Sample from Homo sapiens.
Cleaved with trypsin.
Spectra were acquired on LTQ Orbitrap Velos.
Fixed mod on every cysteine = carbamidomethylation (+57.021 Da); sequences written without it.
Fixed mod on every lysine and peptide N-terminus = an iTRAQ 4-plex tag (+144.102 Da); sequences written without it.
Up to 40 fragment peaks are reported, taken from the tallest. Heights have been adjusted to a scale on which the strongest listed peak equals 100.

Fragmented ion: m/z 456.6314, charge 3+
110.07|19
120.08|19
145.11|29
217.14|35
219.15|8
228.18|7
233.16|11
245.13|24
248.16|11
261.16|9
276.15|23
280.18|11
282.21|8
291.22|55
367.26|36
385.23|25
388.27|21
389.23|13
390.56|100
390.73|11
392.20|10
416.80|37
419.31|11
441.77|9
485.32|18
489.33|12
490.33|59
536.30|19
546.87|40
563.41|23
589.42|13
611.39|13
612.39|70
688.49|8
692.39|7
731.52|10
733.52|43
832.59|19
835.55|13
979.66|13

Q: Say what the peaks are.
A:
- 120.08: immonium F
- 145.11: tag ion
- 233.16: IF-CO internal
- 248.16: a1
- 261.16: IF internal
- 276.15: b1
- 282.21: y2(2+)
- 291.22: y1
- 367.26: y4(2+)
- 389.23: b2
- 416.80: y5(2+)
- 490.33: y6(2+)
- 536.30: b3
- 546.87: y7(2+)
- 563.41: y2
- 692.39: b5
- 733.52: y4
- 832.59: y5
- 979.66: y6

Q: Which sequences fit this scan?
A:
#1 MIFVGIKK, probability 99%

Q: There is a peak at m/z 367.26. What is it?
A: Ion y4(2+) is the peak at m/z 367.26: the last 4 residues (GIKK), charge 2+.

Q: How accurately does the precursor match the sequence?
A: From the calculated m/z, 456.6318, an error of -0.9 ppm follows.

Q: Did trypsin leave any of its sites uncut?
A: No cut occurred after K7, so the count is 1.